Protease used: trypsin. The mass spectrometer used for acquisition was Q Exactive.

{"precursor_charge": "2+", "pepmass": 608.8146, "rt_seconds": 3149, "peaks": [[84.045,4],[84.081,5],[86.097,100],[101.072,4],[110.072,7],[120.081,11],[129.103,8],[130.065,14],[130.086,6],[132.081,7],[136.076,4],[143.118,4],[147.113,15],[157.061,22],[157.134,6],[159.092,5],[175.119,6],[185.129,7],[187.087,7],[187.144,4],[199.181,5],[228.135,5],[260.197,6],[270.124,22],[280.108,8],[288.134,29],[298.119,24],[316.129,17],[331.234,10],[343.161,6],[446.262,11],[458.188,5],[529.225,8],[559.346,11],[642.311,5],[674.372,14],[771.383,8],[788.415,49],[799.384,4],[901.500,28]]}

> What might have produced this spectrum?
{"EWINDLDALK": "99%"}

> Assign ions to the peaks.
y1 +K: 147.11
y2 +L: 260.20
y3 +A: 331.23
y4 +D: 446.26
y5 +L: 559.35
y6 +D: 674.37
y7 +N: 788.42
y8 +I: 901.50
b2 +EW: 316.13
y1-H2O: 129.10
y1-NH3: 130.09
b2-H2O: 298.12
a2: 288.13
int(AL-CO): 157.13
int(AL): 185.13
int(IN): 228.14
int(IND): 343.16
int(NDLD): 458.19
Imm-E-H2O: 84.05
Imm-K-NH3: 84.08
Imm-L/I: 86.10
Imm-W: 159.09

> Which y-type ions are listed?
y1, y2, y3, y4, y5, y6, y7 and y8.